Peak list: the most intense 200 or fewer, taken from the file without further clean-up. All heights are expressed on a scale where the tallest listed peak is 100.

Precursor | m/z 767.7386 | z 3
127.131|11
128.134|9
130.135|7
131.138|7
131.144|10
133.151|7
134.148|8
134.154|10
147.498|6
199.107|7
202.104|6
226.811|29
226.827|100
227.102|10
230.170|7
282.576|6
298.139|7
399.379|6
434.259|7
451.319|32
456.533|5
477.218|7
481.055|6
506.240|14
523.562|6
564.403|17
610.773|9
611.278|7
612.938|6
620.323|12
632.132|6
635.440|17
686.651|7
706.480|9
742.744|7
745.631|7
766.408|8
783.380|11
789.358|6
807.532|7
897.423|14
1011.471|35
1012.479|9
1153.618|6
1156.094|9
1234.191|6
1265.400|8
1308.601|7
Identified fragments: {"451.319": "y1", "564.403": "y2", "635.440": "y3", "706.480": "y4", "807.532": "y5", "434.259": "b1", "620.323": "b3", "783.380": "b4", "897.423": "b5", "1011.471": "b6", "1308.601": "b9", "298.139": "PEA internal", "127.131": "reporter ion", "128.134": "reporter ion", "130.135": "reporter ion", "131.138": "reporter ion", "131.144": "reporter ion", "133.151": "reporter ion", "134.148": "reporter ion", "134.154": "reporter ion", "1012.479": "b6 isotope"}
Rank 1: [TMTpro]-EADYNNPEAWTAALK[TMTpro] 0.99
Molecular formula: C91[13C]14H159N21[15N]4O32 | Theoretical neutral mass: 2300.1934 Da | Intensity explained: 45% | Source protein: Putative oxidoreductase (ytfG, Q6MJ77) | Location: 50-64 | Taxon: Bdellovibrio bacteriovorus | Precursor neutral mass: 2300.194 Da

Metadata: Organism: Bdellovibrio bacteriovorus HD100. Sample details: strain: HD100 and K-12 MG1655; material: cell pellet; genotype: wild type; medium: Ca/HEPES buffer. Peptides were produced with trypsin as the protease. Data acquired on Orbitrap Fusion Lumos.